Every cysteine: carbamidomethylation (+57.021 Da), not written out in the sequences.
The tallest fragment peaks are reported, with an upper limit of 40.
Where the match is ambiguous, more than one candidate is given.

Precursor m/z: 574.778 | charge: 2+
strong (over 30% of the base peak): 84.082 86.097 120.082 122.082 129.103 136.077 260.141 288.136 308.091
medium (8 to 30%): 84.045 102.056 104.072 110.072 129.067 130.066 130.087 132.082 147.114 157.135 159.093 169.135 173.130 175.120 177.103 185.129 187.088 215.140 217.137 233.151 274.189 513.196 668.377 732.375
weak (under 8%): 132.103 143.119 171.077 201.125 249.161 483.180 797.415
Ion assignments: imm(E-H2O) 84.045, imm(E) 102.056, imm(W) 159.093, y1 175.120, a2 260.141, y2 274.189, b2 288.136, y6-CH4SO 668.377, y6 732.375, y7-CH4SO 797.415
Candidates, best first:
#1 TWEPVM(+15.99)DVR	98%
Modifications: oxidation on M6 | Calculated monoisotopic mass: 1147.5332 Da | Intensity explained: 27% | Bond coverage: 4 of 8 | Measured neutral mass: 1147.541 Da | Termini: one end was not made by the enzyme | Order taken from the database: T1-W2, P4-D7

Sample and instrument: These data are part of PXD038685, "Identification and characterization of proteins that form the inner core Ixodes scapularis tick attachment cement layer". The study's record names Ixodes scapularis and Oryctolagus cuniculus. Laser-captured cement from skin cryosections extracted in urea buffer, reduced (TCEP), alkylated (iodoacetamide), trypsin-digested in solution; nanoflow reversed-phase C18 LC-MS/MS on Easy NanoLC II with Q Exactive, searched against tick and rabbit proteins. Sample details: extract: urea protein extract, trypsin digest. The proteins underwent trypsin digestion. The measurements were made on Q Exactive HF.